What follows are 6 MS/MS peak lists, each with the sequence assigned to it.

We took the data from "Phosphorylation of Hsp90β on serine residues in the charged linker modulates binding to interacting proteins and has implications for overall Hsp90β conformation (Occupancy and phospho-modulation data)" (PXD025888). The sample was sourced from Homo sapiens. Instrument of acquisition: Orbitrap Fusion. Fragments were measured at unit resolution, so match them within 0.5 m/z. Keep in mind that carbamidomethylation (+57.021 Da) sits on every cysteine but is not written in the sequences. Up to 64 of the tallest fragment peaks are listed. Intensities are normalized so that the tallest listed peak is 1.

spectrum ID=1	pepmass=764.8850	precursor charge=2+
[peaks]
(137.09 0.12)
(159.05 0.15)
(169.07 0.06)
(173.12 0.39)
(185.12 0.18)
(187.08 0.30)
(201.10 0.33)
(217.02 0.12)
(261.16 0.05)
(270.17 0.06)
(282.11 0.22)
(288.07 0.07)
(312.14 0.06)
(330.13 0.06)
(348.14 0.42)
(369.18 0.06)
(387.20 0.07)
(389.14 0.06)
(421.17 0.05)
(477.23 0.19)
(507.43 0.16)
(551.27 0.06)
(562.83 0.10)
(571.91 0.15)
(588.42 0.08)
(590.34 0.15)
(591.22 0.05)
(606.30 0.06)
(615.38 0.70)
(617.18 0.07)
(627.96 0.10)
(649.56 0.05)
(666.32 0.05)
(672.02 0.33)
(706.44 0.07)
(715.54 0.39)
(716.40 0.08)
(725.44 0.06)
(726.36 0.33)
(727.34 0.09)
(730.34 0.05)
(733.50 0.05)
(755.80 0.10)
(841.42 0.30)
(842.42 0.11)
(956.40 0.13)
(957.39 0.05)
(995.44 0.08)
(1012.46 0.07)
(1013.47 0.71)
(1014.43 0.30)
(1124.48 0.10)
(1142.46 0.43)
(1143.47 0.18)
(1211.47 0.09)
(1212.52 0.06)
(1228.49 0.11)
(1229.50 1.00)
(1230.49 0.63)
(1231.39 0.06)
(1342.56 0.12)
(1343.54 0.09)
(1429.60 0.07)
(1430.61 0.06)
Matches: {"VSISEGDDK[Label:13C(6)15N(2)]IEYR[Label:13C(6)15N(4)]": 0.99}
Calculated mass: 1527.7536 Da
Bond coverage: 12 of 12
From protein: rRNA 2'-O-methyltransferase fibrillarin (FBL, P22087)
Annotation: a2+ 159.05, b2-H2O+ 169.07, y1+ 185.12, b2+ 187.08, b3-H2O+ 282.11, y2-H2O+ 330.13, y2+ 348.14, b4-H2O+ 369.18, b4+ 387.20, y6++ 421.17, y3+ 477.23, y8++ 507.43, y9-H2O++ 562.83, y9++ 571.91, y4+ 590.34, y4+ 13C 591.22, y10-H2O++ 606.30, y10++ 615.38, y11++ 672.02, y12-H2O++ 706.44, y12++ 715.54, y5+ 726.36, y5+ 13C 727.34, precursor-H2O++ 755.80, y6+ 841.42, y6+ 13C 842.42, y7+ 956.40, y7+ 13C 957.39, y8-H2O+ 995.44, y8+ 1013.47, y8+ 13C 1014.43, y9-H2O+ 1124.48, y9+ 1142.46, y9+ 13C 1143.47, y10-H2O+ 1211.47, y10+ 1229.50, y10+ 13C 1230.49, y11+ 1342.56, y11+ 13C 1343.54, y12+ 1429.60, y12+ 13C 1430.61

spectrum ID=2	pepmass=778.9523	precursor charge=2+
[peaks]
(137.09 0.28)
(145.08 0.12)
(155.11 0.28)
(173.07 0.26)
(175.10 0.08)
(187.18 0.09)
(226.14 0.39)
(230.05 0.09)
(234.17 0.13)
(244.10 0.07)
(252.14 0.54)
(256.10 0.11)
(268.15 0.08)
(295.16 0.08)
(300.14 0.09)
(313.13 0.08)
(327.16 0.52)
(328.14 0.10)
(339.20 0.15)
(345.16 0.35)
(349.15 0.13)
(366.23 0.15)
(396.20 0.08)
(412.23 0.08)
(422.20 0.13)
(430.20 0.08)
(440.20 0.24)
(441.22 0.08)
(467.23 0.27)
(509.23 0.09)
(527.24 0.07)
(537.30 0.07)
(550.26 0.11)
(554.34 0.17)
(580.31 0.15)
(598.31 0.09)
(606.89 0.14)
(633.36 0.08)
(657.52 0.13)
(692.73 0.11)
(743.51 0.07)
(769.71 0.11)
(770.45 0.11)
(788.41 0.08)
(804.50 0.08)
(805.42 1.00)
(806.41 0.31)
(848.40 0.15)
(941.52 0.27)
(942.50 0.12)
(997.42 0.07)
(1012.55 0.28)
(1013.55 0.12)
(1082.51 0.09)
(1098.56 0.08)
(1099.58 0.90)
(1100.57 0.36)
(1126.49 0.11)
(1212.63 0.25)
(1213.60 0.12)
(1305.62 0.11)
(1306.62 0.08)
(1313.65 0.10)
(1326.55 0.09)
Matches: {"ATATISAK[Label:13C(6)15N(2)]PQITNPK[Label:13C(6)15N(2)]": 0.99}
Calculated mass: 1555.8905 Da
Bond coverage: 13 of 14
From protein: WW domain-binding protein 11 (WBP11, Q9Y2W2)
Annotation: y1-H2O+ 137.09, a2+ 145.08, y1+ 155.11, b2+ 173.07, b3-H2O+ 226.14, y2-H2O+ 234.17, b3+ 244.10, y2+ 252.14, b4-H2O+ 327.16, b4+ 345.16, y3-NH3+ 349.15, y3+ 366.23, a5+ 430.20, b5-H2O+ 440.20, y4+ 467.23, b6-H2O+ 527.24, y10++ 550.26, y5+ 580.31, b7-H2O+ 598.31, y11++ 606.89, y12++ 657.52, y14++ 743.51, y7-NH3+ 788.41, y7+ 805.42, y7+ 13C 806.41, y8+ 941.52, y8+ 13C 942.50, y9+ 1012.55, y9+ 13C 1013.55, y10+ 1099.58, y10+ 13C 1100.57, y11+ 1212.63, y11+ 13C 1213.60, b13+ 1305.62, b13+ 13C 1306.62, y12+ 1313.65

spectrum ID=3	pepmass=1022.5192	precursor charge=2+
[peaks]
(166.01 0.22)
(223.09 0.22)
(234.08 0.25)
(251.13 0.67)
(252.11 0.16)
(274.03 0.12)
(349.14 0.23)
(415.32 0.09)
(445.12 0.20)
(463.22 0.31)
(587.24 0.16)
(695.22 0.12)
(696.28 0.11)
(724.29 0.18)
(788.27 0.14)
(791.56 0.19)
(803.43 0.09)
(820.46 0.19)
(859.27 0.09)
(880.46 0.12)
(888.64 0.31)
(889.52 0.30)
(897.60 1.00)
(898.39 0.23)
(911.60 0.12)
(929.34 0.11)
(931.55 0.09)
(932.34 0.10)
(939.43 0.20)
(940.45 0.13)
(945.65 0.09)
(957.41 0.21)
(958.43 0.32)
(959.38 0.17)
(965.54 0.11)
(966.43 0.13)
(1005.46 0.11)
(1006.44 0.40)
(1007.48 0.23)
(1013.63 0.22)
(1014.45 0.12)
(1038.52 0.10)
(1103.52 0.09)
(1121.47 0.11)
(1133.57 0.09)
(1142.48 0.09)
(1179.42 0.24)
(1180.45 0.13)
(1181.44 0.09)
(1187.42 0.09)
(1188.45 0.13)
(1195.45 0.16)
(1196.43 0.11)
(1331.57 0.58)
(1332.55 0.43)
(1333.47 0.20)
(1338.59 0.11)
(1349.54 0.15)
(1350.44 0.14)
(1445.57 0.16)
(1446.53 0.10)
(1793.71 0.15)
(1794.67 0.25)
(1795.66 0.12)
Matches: {"LHPDK[Label:13C(6)15N(2)]NPNNPNAHGDFLK[Label:13C(6)15N(2)]": 0.99}
Calculated mass: 2043.0257 Da
Bond coverage: 9 of 17
From protein: DnaJ homolog subfamily C member 10 (DNAJC10, Q8IXB1)
Annotation: a2+ 223.09, b2-NH3+ 234.08, b2+ 251.13, y3+ 415.32, b4-H2O+ 445.12, b4+ 463.22, y5+ 587.24, b6-H2O+ 695.22, y6+ 724.29, y14++ 791.56, y16-H2O++ or b16++ 888.64, y16++ 897.60, y17++ 966.43, y9+ 1006.44, y9+ 13C 1007.48, precursor-H2O++ 1013.63, b9+ 1038.52, y10-NH3+ 1103.52, y12+ 1331.57, y12+ 13C 1332.55, y13+ 1445.57, y13+ 13C 1446.53, y16+ 1793.71

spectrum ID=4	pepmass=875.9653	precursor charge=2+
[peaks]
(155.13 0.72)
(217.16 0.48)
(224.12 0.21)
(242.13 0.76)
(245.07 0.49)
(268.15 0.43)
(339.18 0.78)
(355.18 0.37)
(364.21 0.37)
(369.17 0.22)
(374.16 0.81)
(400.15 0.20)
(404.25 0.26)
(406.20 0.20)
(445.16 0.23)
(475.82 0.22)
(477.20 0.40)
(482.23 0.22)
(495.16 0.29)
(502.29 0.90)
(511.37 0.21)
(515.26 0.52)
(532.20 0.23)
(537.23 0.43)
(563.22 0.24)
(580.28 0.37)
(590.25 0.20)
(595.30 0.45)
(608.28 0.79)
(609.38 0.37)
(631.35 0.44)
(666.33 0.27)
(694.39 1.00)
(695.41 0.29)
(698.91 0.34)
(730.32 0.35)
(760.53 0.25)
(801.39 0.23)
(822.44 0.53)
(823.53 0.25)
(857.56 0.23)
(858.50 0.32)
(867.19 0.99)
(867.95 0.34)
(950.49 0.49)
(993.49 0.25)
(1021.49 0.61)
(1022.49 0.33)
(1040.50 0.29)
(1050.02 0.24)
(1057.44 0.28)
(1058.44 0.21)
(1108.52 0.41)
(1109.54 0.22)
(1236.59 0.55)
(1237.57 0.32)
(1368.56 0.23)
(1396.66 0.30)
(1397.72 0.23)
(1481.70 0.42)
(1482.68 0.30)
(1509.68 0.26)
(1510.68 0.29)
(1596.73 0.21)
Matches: {"SR[Label:13C(6)15N(4)]DLLVQQASQCLSK[Label:13C(6)15N(2)]": 0.99}
Calculated mass: 1749.9162 Da
Bond coverage: 12 of 14
From protein: Heterogeneous nuclear ribonucleoprotein U-like protein 2 (HNRNPUL2, Q1KMD3)
Annotation: y1+ 155.13, y2-H2O+ 224.12, y2+ 242.13, y3+ 355.18, b3+ 369.17, b8++ 475.82, b4+ 482.23, b9++ 511.37, y4+ 515.26, b5+ 595.30, a6+ 666.33, b6+ 694.39, b6+ 13C 695.41, b12++ 698.91, y6+ 730.32, y7+ 801.39, b7+ 822.44, b7+ 13C 823.53, precursor-H2O++ 867.19, b8+ 950.49, a9+ 993.49, b9+ 1021.49, b9+ 13C 1022.49, y9-NH3+ 1040.50, y9+ 1057.44, y9+ 13C 1058.44, b10+ 1108.52, b10+ 13C 1109.54, b11+ 1236.59, b11+ 13C 1237.57, b12+ 1396.66, b12+ 13C 1397.72, b13+ 1509.68, b13+ 13C 1510.68, b14+ 1596.73

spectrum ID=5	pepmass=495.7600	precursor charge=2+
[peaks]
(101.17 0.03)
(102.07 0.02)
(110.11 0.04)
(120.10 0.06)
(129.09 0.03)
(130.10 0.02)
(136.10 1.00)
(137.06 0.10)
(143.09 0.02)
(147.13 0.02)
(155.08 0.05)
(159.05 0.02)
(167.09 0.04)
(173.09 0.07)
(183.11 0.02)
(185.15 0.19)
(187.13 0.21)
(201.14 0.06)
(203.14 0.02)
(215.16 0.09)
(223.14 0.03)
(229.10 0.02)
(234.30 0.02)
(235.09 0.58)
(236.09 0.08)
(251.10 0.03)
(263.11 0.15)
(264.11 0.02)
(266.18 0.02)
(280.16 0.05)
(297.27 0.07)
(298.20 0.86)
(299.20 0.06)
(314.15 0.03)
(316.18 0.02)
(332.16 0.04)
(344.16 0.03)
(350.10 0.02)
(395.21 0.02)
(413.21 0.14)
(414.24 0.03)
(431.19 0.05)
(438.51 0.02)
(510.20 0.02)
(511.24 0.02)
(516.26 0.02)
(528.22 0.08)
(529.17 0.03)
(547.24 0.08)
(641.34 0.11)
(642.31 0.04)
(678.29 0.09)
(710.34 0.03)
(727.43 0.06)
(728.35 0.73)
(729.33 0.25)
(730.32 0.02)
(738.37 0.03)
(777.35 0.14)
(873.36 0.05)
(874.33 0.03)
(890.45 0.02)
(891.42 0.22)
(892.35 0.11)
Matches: {"VYSLDDIR[Label:13C(6)15N(4)]": 0.99}
Calculated mass: 989.5057 Da
Bond coverage: 7 of 7
From protein: DNA replication licensing factor MCM6 (MCM6, Q14566)
Annotation: Imm-Y 136.10, y1-H2O+ 167.09, y1+ 185.15, a2+ 235.09, b2+ 263.11, y2-H2O+ 280.16, y2+ 298.20, b3-H2O+ 332.16, b3+ 350.10, y3+ 413.21, y3+ 13C 414.24, y4-H2O+ 510.20, y4+ 528.22, y4+ 13C 529.17, y5+ 641.34, y5+ 13C 642.31, y6-H2O+ 710.34, y6+ 728.35, y6+ 13C 729.33, y7-H2O+ 873.36, y7+ 891.42, y7+ 13C 892.35

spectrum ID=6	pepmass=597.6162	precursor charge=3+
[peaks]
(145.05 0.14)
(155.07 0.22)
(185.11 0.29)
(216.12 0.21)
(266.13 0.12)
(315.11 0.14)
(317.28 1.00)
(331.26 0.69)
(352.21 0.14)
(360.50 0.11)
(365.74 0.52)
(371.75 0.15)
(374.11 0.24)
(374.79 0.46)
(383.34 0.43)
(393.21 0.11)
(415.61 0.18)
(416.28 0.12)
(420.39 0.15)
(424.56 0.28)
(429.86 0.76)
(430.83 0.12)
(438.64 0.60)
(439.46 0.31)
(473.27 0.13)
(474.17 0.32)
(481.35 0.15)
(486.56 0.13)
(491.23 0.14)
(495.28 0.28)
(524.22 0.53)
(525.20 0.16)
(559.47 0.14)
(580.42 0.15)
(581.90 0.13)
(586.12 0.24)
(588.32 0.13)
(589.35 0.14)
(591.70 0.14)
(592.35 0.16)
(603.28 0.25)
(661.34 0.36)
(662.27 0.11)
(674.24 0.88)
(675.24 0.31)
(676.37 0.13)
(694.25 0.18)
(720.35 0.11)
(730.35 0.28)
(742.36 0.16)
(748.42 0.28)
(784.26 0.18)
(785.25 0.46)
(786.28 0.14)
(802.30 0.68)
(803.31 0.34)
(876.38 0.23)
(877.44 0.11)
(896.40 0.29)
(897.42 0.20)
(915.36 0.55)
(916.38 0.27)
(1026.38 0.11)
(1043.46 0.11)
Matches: {"LR[Label:13C(6)15N(4)]EDHSQLQAECER[Label:13C(6)15N(4)]": 0.99}
Calculated mass: 1789.8280 Da
Bond coverage: 9 of 13
From protein: Mitotic spindle assembly checkpoint protein MAD1 (MAD1L1, Q9Y6D9)
Annotation: y1+ 185.11, b5++ 331.26, b6++ 374.79, b7-H2O++ 429.86, b7++ 438.64, y3+ 474.17, b8++ 495.28, b4+ 524.22, b4+ 13C 525.20, b9++ 559.47, precursor-H2O+++ 591.70, y4+ 603.28, b5+ 661.34, b5+ 13C 662.27, y5+ 674.24, y5+ 13C 675.24, a6+ 720.35, b6-H2O+ or b12-H2O++ 730.35, b6+ 748.42, y6-H2O+ 784.26, y6-NH3+ 785.25, y6-NH3+ 13C 786.28, y6+ 802.30, y6+ 13C 803.31, b7+ 876.38, b7+ 13C 877.44, y7+ 915.36, y7+ 13C 916.38, y8-NH3+ 1026.38, y8+ 1043.46